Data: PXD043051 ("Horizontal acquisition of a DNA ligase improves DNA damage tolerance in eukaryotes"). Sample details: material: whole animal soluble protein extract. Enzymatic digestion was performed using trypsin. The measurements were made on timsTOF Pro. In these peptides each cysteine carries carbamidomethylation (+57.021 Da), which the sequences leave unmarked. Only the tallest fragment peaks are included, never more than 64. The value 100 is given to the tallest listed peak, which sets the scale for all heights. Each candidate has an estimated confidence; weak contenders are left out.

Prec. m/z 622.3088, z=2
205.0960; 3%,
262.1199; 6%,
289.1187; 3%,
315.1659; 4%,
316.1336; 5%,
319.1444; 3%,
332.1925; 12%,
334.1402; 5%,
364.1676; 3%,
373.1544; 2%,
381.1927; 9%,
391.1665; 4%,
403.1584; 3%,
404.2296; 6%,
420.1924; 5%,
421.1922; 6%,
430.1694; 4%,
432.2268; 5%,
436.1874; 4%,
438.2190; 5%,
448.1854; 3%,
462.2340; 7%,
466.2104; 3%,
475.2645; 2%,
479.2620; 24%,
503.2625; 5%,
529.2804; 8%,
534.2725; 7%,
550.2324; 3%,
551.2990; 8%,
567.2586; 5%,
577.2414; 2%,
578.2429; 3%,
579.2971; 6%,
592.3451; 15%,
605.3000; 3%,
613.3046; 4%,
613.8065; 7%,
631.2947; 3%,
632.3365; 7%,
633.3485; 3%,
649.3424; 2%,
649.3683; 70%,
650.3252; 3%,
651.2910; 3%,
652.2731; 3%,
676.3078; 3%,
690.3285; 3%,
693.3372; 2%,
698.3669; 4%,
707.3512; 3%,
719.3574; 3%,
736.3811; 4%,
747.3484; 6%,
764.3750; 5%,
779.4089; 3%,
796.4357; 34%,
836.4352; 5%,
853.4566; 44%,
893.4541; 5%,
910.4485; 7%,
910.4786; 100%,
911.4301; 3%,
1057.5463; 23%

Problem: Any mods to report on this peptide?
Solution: Nope.

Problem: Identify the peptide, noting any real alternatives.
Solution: GEFGGFGLFNAK
Probability: 0.99

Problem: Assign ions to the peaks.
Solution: 205.0960 = int. FG | 262.1199 = int. FN | 315.1659 = y3-NH3 | 332.1925 = y3 | 334.1402 = b3 | 373.1544 = b4-H2O | 430.1694 = b5-H2O | 432.2268 = int. GLFN | 448.1854 = b5 | 462.2340 = y4-NH3 | 479.2620 = y4 | 529.2804 = y10²⁺ | 577.2414 = b6-H2O | 592.3451 = y5 | 613.3046 = precursor-H2O²⁺ | 632.3365 = y6-NH3 | 649.3683 = y6 | 652.2731 = b7 | 747.3484 = b8-H2O | 779.4089 = y7-NH3 | 796.4357 = y7 | 836.4352 = y8-NH3 | 853.4566 = y8 | 893.4541 = y9-NH3 | 910.4786 = y9 | 1057.5463 = y10

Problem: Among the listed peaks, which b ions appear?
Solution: b3, b5 and b7.